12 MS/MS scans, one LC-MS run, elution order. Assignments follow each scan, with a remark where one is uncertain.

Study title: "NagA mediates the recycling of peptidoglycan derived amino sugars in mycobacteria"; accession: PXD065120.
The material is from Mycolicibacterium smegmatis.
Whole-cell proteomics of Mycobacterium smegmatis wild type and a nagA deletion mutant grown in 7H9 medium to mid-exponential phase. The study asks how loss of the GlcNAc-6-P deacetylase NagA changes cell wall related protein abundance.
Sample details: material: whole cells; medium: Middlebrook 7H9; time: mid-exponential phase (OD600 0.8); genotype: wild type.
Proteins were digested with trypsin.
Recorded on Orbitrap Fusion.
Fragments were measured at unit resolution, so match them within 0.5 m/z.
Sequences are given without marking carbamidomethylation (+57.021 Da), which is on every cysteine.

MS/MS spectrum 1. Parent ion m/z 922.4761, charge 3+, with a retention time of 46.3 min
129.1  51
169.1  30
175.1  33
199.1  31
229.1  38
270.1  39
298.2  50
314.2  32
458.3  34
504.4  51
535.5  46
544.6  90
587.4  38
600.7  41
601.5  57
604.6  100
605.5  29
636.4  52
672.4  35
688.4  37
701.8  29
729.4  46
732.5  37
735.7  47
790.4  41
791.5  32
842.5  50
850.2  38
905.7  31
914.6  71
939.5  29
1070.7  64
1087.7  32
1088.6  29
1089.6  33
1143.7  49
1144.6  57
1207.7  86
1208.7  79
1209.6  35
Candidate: TGKPGHVLPAEIAESAPTAGLM(+15.99)QTSSAK
Reliability: 90%
PTMs: oxidation on M22; Chemical formula: C118H197N33O41S; Explained intensity: 29%; Bond coverage: 6 of 27; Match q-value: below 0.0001; From protein: DUF3052 domain-containing protein (MSMEI_4221, I7G4W9); Protein positions: 97-124
Peak annotations: 1207.7 = y12 | 939.5 = y19²⁺ | 790.4 = b8 | 1087.7 = b11 +PAE | 544.6 = b11²⁺ | 636.4 = b13²⁺ +IA | 914.6 = b19²⁺ | 129.1 = y1-H2O | 1208.7 = y12 isotope

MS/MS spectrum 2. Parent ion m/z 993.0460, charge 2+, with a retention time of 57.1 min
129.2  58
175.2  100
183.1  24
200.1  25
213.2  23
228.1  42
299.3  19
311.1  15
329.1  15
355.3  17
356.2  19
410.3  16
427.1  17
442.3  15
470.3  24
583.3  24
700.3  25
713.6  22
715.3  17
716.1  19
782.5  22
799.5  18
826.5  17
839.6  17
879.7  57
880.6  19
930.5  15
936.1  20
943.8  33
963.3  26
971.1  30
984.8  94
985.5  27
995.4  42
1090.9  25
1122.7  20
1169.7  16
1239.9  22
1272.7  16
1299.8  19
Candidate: VKAQEIMTELEIAPTRR
Reliability: 90%
PTMs: none; Chemical formula: C85H149N25O27S; Explained intensity: 39%; Bond coverage: 7 of 16; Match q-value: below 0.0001; From protein: Integration host factor (mIHF, A0QWS8); Protein positions: 70-86
Peak annotations: 175.2 = y1 +R | 713.6 = y6 | 715.3 = y12²⁺ | 879.7 = y15²⁺ +AQE | 943.8 = y16²⁺ +K | 228.1 = b2 +VK | 299.3 = b3 +A | 427.1 = b4 +Q | 1272.7 = b11 | 583.3 = y5-NH3 | 1299.8 = y11-NH3 | 410.3 = b4-NH3 | 782.5 = b7-H2O | 200.1 = a2

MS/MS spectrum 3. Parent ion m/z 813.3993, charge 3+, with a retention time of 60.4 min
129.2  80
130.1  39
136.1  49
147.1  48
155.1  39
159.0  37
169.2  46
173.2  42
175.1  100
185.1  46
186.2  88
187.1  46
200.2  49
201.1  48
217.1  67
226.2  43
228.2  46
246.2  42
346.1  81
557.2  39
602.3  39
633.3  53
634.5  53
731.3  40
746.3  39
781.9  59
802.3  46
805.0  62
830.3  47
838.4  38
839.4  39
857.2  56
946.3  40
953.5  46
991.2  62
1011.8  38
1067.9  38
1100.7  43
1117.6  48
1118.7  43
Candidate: TDELDSTHTPVFHQVEGLAVDK
Reliability: 90%
PTMs: none; Chemical formula: C106H164N28O38; Explained intensity: 25%; Bond coverage: 7 of 21; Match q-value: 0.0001; From protein: Phenylalanine--tRNA ligase alpha subunit (pheS, I7FN65); Protein positions: 217-238
Peak annotations: 147.1 = y1 +K | 602.3 = y6 | 731.3 = y7 +E | 830.3 = y8 +V | 839.4 = y15²⁺ | 217.1 = b2 +TD | 346.1 = b3 +E | 805.0 = b14²⁺ | 129.2 = y1-H2O

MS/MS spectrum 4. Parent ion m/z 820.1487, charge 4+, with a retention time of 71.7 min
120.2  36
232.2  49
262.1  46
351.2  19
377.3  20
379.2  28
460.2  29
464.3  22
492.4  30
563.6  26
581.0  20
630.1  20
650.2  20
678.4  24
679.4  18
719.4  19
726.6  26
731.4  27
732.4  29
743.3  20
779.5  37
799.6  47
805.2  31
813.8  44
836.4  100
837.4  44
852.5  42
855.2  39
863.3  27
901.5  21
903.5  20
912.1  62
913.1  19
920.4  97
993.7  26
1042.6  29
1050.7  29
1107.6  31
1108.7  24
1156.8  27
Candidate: LGAHLASGTTVM(+15.99)HEGFVNFNAGTLGTSMVEGR
Reliability: 80%
Other candidates: LGAHLASGTTVMHEGFVNFNAGTLGTSM(+15.99)VEGR (10%)
These differ only in where the modification sits.
From protein: 2,3,4,5-tetrahydropyridine-2,6-dicarboxylate N-succinyltransferase (dapD, A0R2G5); Protein positions: 167-198
Peak annotations, assuming the first: 232.2 = y2 +GR | 460.2 = y4 +VE | 678.4 = y6 +SM | 779.5 = y7 +T | 836.4 = y8 +G | 1107.6 = y11 +GTL | 379.2 = b4 | 492.4 = b5 +L | 563.6 = b6 +A | 650.2 = b7 +S | 813.8 = b16²⁺ | 863.3 = b17²⁺ +V | 920.4 = b18²⁺ +N | 351.2 = a4 | 464.3 = a5 | 993.7 = y19²⁺ or b19²⁺ | 1050.7 = b20²⁺ or y10 | 120.2 = immonium F | 837.4 = y8 isotope | 1108.7 = y11 isotope

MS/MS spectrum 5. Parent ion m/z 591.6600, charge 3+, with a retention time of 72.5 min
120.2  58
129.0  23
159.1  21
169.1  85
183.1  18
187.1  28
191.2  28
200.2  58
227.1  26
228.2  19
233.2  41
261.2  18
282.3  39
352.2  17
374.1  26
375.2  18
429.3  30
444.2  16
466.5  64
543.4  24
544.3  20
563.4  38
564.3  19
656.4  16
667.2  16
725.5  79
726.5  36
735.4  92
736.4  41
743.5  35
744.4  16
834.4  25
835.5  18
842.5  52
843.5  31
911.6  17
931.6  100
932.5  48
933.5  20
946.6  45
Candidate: RTGEVLSVPVGDAFLGR
Reliability: 99%
PTMs: none; Chemical formula: C78H129N23O24; Explained intensity: 57%; Bond coverage: 8 of 16; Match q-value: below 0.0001; From protein: ATP synthase subunit alpha (atpA, A0R202); Protein positions: 93-109
Peak annotations: 563.4 = y5 | 282.3 = y5²⁺ | 735.4 = y7 +GD | 834.4 = y8 +V | 931.6 = y9 +P | 466.5 = y9²⁺ | 444.2 = b4 | 543.4 = b5 +V | 656.4 = b6 +L | 743.5 = b7 +S | 842.5 = b8 +V | 725.5 = b7-H2O | 120.2 = immonium F | 726.5 = b7-H2O isotope | 736.4 = y7 isotope | 744.4 = b7 isotope | 843.5 = b8 isotope | 932.5 = y9 isotope

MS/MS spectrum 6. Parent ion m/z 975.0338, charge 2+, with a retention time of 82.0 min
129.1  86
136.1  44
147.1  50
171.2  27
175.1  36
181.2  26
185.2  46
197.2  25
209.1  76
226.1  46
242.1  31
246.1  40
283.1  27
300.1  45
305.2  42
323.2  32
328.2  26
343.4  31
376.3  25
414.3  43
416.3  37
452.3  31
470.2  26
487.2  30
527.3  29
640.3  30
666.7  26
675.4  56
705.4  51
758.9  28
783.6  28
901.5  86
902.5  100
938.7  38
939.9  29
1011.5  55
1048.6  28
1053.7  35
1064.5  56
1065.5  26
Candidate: HANFGAGQIDPQLLAAVVK
Reliability: 99%
PTMs: none; Chemical formula: C88H141N25O25; Explained intensity: 46%; Bond coverage: 11 of 18; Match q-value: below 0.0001; From protein: Endonuclease IV (MSMEG_1383, A0QS81); Protein positions: 205-223
Peak annotations: 147.1 = y1 +K | 246.1 = y2 +V | 416.3 = y4 +AV | 487.2 = y5 +A | 938.7 = y9 | 1053.7 = y10 +D | 209.1 = b2 +HA | 323.2 = b3 +N | 470.2 = b4 +F | 527.3 = b5 +G | 1011.5 = b10 | 675.4 = b13²⁺ +PQL | 129.1 = y1-H2O | 328.2 = y3-NH3 | 305.2 = b3-H2O | 452.3 = b4-H2O | 181.2 = a2 | 939.9 = y9 isotope

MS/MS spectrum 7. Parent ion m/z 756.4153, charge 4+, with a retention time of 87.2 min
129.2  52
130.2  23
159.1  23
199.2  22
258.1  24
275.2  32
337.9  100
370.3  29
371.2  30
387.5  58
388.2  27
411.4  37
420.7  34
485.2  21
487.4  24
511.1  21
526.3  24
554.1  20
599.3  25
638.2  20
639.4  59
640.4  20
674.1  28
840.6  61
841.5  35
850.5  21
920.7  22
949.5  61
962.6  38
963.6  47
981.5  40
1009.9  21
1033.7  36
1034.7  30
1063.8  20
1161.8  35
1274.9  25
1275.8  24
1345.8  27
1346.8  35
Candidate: ILM(+15.99)HQPLGGVTGSAADIAIQAEQFAVIKK
Reliability: 90%
PTMs: oxidation on M3; Chemical formula: C135H224N36O40S; Explained intensity: 42%; Bond coverage: 10 of 28; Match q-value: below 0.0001; From protein: ATP-dependent Clp protease proteolytic subunit (clpP, A0R198); Protein positions: 117-145
Peak annotations: 275.2 = y2 +KK | 487.4 = y4 +VI | 962.6 = y8 | 1033.7 = y9 +A | 1161.8 = y10 +Q | 1274.9 = y11 +I | 638.2 = y11²⁺ | 1345.8 = y12 +A | 981.5 = y19²⁺ | 639.4 = b5 | 963.6 = b9 | 129.2 = y1-H2O | 370.3 = y3-H2O | 199.2 = a2 | 640.4 = b5 isotope | 1034.7 = y9 isotope | 1275.8 = y11 isotope

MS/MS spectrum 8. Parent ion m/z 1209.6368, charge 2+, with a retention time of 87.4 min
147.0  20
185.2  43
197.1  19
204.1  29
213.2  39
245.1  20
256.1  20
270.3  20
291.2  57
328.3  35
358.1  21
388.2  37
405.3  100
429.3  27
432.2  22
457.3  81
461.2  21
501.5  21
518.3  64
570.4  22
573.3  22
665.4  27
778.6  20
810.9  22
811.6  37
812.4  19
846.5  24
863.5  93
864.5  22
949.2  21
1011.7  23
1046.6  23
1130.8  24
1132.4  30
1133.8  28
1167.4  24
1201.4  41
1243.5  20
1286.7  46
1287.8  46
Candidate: LVDEIIDGRFQPATPTFLNSGK
Reliability: 99%
PTMs: none; Chemical formula: C109H172N28O34; Explained intensity: 68%; Bond coverage: 13 of 21; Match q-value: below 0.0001; From protein: Ribonucleoside-diphosphate reductase subunit alpha 1 (nrdE1, P0CG99); Protein positions: 156-177
Peak annotations: 147.0 = y1 +K | 204.1 = y2 +G | 291.2 = y3 +S | 405.3 = y4 +N | 518.3 = y5 +L | 863.5 = y8 +PTF | 1132.4 = y11 +PAT | 810.9 = y15²⁺ | 213.2 = b2 +LV | 328.3 = b3 +D | 457.3 = b4 +E | 570.4 = b5 +I | 1011.7 = b9 | 1286.7 = b11 +FQ | 778.6 = b14²⁺ +PAT | 388.2 = y4-NH3 | 846.5 = y8-NH3 | 185.2 = a2 | 429.3 = a4 | 665.4 = y6 or b6-H2O | 864.5 = y8 isotope | 1287.8 = b11 isotope

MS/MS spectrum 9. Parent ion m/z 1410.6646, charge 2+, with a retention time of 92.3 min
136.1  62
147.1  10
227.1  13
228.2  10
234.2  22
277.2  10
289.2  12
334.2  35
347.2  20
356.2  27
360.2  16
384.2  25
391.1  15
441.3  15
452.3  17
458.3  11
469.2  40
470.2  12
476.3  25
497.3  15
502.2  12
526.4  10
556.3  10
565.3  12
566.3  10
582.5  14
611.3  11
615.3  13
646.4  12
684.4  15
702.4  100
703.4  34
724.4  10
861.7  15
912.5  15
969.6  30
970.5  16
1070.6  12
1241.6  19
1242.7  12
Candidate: LGYYLGGYGCTTCIGNTGPLPEEISK
Reliability: 90%
PTMs: only the fixed ones; Chemical formula: C124H190N30O41S2; Explained intensity: 63%; Bond coverage: 12 of 25; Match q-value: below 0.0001; From protein: Aconitate hydratase A (acnA, A0QX20); Protein positions: 535-560
Peak annotations: 147.1 = y1 +K | 234.2 = y2 +S | 347.2 = y3 +I | 476.3 = y4 +E | 702.4 = y6 +PE | 912.5 = y8 +PL | 969.6 = y9 +G | 1070.6 = y10 +T | 1241.6 = y12 +GN | 334.2 = b3 +LGY | 497.3 = b4 +Y | 724.4 = b7 +LGG | 458.3 = y4-H2O | 684.4 = y6-H2O | 469.2 = a4 | 136.1 = immonium Y | 703.4 = y6 isotope | 970.5 = y9 isotope | 1242.7 = y12 isotope

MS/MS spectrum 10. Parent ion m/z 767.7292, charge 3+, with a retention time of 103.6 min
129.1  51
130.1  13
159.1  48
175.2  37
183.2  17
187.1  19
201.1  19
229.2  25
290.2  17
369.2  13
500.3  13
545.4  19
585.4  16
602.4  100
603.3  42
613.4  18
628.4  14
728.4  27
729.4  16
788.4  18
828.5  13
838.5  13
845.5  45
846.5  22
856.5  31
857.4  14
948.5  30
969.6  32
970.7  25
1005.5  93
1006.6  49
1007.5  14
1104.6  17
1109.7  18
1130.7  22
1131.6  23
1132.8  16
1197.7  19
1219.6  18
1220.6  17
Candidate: unidentified

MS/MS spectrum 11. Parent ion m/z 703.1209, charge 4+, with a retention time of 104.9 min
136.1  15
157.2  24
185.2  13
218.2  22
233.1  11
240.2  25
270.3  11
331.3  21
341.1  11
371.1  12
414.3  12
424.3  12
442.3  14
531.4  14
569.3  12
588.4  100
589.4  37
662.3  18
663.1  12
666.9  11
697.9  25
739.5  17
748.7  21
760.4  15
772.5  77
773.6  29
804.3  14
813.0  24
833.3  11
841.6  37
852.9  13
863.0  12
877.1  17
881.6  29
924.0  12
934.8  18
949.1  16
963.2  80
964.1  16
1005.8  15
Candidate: YPGGELDLEIVHATEGADGIALGSLLAK
Reliability: 90%
PTMs: none; Chemical formula: C125H201N31O42; Explained intensity: 62%; Bond coverage: 12 of 27; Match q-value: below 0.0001; From protein: Citrate synthase (gltA, A0R417); Protein positions: 16-43
Peak annotations: 218.2 = y2 +AK | 331.3 = y3 +L | 531.4 = y5 +SL | 588.4 = y6 +G | 772.5 = y8 +AL | 662.3 = b12²⁺ | 697.9 = b13²⁺ +A | 748.7 = b14²⁺ +T | 841.6 = b16²⁺ +EG | 877.1 = b17²⁺ +A | 934.8 = b18²⁺ +D | 963.2 = b19²⁺ +G | 739.5 = b14-H2O²⁺ | 233.1 = a2 | 136.1 = immonium Y | 589.4 = y6 isotope | 773.6 = y8 isotope

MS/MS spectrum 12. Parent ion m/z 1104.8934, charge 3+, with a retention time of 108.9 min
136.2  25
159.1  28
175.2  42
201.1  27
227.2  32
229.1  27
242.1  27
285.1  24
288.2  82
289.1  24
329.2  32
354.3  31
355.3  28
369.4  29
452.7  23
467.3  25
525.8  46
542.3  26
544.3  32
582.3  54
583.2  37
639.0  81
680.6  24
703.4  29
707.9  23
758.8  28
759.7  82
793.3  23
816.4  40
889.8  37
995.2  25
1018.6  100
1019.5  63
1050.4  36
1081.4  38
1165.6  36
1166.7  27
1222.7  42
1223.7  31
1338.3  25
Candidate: LTGVTWPSEWSRAYFTPVTLMGERAMLGR
Reliability: 60%
Other candidates: something unlisted (40%)
Peak annotations: 175.2 = y1 +R | 703.4 = y6 | 136.2 = immonium Y | 159.1 = immonium W